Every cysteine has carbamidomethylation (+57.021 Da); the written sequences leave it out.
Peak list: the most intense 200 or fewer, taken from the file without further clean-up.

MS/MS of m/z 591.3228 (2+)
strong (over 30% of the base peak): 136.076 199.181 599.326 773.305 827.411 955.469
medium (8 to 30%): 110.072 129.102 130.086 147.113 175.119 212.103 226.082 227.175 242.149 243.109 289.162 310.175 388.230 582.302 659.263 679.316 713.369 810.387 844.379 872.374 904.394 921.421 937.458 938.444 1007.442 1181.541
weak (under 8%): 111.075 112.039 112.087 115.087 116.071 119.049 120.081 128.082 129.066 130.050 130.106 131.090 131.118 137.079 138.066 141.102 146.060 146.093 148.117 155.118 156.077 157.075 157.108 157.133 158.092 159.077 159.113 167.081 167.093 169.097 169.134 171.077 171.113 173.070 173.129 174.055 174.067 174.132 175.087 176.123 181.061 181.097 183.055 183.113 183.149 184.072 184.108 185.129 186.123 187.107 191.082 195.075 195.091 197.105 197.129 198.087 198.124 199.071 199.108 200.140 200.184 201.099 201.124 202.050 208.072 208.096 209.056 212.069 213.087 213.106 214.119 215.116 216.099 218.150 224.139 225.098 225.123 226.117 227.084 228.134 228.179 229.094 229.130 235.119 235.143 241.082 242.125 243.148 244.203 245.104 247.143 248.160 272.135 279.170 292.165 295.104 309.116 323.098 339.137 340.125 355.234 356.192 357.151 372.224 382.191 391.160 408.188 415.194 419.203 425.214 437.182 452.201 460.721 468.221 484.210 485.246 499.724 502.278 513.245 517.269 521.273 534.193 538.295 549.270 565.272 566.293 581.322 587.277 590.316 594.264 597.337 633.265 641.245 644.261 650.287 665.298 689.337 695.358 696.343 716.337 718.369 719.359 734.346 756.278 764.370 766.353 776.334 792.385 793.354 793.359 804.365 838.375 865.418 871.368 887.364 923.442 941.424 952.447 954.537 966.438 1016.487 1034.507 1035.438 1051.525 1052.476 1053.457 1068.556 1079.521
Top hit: LLQNNPNVNR
Chance of being right: 0.99
Not ruled out: n/a
PTMs: none
Chemical formula: C49H84N18O16
Precursor error: -0.2 ppm
Explained intensity: 45%
Stretches of unproven order: none
Fragment ions:
mz,ion
112.087,immonium R-NH3
157.108,y1-H2O
158.092,y1-NH3
175.119,y1
176.123,y1 M+1
184.108,int NP-CO
186.123,int NV-CO
199.181,a2
200.184,a2 M+1
201.099,int NN-CO
212.103,int NP
213.106,int NP M+1
214.119,int NV
215.116,int QN-CO
227.175,b2
228.179,b2 M+1
229.094,int NN
242.149,int LQ
243.109,int QN
272.135,y2-NH3
289.162,y2
355.234,b3
356.192,int LQN
357.151,int QNN
388.230,y3
425.214,int NPNV
485.246,y4-NH3
502.278,y4
566.293,b5-NH3
582.302,y5-NH3
599.326,y5
696.343,y6-NH3
713.369,y6
810.387,y7-NH3
827.411,y7
938.444,y8-NH3
955.469,y8
1051.525,y9-NH3
1068.556,y9

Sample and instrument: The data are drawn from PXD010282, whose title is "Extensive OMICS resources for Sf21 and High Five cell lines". Species in the dataset: Spodoptera frugiperda and Trichoplusia ni. Sample details: strain: Sf21; material: cells; extract: tryptic peptides, high pH reversed-phase prefractionated; method: MaxQuant Andromeda peak list, HCD FTMS. Enzyme used for proteolysis: trypsin. Multiply charged fragments may be listed at their singly charged m/z, since the data were charge-deconvoluted.